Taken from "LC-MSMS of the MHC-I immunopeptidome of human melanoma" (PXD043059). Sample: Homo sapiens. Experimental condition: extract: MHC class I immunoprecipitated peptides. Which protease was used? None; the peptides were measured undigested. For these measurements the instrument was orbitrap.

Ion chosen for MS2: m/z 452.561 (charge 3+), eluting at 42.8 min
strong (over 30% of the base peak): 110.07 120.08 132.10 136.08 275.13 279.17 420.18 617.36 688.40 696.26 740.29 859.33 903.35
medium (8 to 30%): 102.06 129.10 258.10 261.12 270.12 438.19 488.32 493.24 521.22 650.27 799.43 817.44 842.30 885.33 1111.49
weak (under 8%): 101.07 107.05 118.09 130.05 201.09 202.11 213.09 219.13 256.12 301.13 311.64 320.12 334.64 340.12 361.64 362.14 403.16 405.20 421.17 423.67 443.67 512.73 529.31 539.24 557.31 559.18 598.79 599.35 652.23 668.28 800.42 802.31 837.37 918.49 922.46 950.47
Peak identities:
- y1, 132.10
- y4, 488.32
- y5, 617.36
- y6, 688.40
- y7, 817.44
- y8, 918.49
- b2, 275.13
- b3, 438.19
- b4, 539.24
- b4 2+, 270.12
- b5, 668.28
- b5 2+, 334.64
- b8 2+, 512.73
- b9, 1111.49
- y5-H2O, 599.35
- y7-H2O, 799.43
- y7-NH3, 800.42
- b3-H2O, 420.18
- b4-H2O, 521.22
- b4-H2O 2+, 261.12
- b5-H2O, 650.27
- int(EA), 201.09
- int(HY), 301.13
- immonium E, 102.06
- immonium H, 110.07
- immonium Y, 136.08
Best hit: HHYTEAERSLL
Confidence in the match: 0.99
Mods: none; Molecular formula: C59H90N18O19; Calculated monoisotopic mass: 1354.6630 Da; Species: Homo sapiens; Residues whose order the peaks leave open: none